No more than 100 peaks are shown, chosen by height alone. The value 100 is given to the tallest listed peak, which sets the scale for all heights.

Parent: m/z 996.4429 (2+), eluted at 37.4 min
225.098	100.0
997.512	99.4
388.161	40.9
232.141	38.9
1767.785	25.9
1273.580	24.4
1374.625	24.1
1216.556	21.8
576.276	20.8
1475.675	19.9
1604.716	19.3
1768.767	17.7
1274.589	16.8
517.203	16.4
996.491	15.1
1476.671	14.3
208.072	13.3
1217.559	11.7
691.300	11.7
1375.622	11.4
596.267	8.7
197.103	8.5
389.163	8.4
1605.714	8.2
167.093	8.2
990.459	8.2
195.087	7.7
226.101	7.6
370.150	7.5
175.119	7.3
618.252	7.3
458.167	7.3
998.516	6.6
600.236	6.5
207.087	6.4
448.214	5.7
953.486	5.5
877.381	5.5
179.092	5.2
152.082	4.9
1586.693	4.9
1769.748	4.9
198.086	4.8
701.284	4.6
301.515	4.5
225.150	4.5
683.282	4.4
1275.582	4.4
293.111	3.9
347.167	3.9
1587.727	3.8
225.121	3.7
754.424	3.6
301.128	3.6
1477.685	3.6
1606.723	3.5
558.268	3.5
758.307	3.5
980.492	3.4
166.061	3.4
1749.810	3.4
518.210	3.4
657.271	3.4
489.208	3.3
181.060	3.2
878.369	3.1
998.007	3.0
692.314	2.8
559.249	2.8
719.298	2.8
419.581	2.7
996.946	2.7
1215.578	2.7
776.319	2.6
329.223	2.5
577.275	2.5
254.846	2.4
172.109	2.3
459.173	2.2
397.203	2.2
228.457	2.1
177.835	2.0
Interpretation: SHYETTGPELWDQTDGR
How sure: 99%
Modified residues: none | Molecular formula: C85H122N24O32 | Monoisotopic mass: 1990.8657 Da | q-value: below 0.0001 | Species: Streptomyces peucetius | Precursor neutral mass: 1990.871 Da | Residues whose order the peaks leave open: S1-H2, P8-E9
Annotation: 225.098 b2, 388.161 b3, 232.141 y2, 1767.785 y15, 1273.580 y11, 1374.625 y12, 1216.556 y10, 576.276 y5, 1475.675 y13, 1604.716 y14, 1274.589 y11 isotope, 517.203 b4, 1476.671 y13 isotope, 1217.559 y10 isotope, 691.300 y6, 1375.622 y12 isotope, 197.103 a2, 389.163 int(ETTG), 1605.714 y14 isotope, 990.459 y8, 226.101 b2 isotope, 370.150 b3-H2O, 175.119 y1, 618.252 b5, 600.236 b5-H2O, 207.087 b2-H2O, 448.214 y4, 877.381 y7, 1586.693 y14-H2O, 701.284 b6-H2O, 1275.582 y11 2nd isotope, 293.111 int(YE), 347.167 y3, 301.128 int(HY), 1477.685 y13 2nd isotope, 1606.723 y14 2nd isotope, 558.268 y5-H2O, 758.307 b7-H2O, 518.210 b4 isotope, 489.208 a4, 559.249 y5-NH3, 719.298 b6, 776.319 b7, 577.275 y5 isotope

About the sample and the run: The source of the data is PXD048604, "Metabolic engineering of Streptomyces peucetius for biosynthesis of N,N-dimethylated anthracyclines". The sample was prepared from Streptomyces peucetius subsp. caesius. Digest: trypsin. Fragmentation was carried out by HCD, with Q Exactive HF as the instrument.